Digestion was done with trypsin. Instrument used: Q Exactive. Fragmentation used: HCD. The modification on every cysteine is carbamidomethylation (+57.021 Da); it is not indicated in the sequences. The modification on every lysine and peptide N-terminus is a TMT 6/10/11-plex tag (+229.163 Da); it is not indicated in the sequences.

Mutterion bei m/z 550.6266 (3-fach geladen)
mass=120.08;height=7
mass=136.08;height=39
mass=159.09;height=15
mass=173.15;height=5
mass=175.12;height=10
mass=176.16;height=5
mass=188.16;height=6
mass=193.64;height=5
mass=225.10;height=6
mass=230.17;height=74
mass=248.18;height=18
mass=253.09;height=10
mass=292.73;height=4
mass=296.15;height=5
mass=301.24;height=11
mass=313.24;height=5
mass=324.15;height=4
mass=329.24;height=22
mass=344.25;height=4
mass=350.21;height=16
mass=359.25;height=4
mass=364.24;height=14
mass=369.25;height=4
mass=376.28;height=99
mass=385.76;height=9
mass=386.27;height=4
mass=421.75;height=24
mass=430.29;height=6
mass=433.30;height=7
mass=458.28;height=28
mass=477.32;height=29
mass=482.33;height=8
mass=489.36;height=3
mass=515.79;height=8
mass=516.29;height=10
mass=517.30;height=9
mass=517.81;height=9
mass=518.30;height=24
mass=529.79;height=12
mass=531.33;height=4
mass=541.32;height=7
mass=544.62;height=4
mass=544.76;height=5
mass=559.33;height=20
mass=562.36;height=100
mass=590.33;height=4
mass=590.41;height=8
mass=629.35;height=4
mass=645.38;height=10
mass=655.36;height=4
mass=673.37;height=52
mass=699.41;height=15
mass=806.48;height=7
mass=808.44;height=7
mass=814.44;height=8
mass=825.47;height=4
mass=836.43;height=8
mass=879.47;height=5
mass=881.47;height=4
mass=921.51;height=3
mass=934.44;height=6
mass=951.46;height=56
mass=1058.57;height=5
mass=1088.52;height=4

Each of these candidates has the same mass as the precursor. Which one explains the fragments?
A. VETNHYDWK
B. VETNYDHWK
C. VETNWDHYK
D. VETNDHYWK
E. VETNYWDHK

B
Counting the matched b and y ions gives 8 for A, 13 for B, 5 for C, 8 for D and 7 for E.

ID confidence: high
What each peak is: 136.08 (immonium Y) | 159.09 (immonium W) | 225.10 (internal-DH-28) | 230.17 (tag ion) | 253.09 (internal-DH) | 296.15 (internal-HW-28) | 301.24 (a1) | 324.15 (internal-HW) | 329.24 (b1) | 350.21 (y3(2+)) | 359.25 (y1-17) | 376.28 (y1) | 430.29 (a2) | 458.28 (b2) | 531.33 (a3) | 541.32 (b3-18) | 544.62 (precursor-18(3+)) | 544.76 (b7(2+)) | 559.33 (b3) | 562.36 (y2) | 645.38 (a4) | 655.36 (b4-18) | 673.37 (b4) | 699.41 (y3) | 808.44 (a5) | 814.44 (y4) | 836.43 (b5) | 934.44 (b6-17) | 951.46 (b6) | 1088.52 (b7)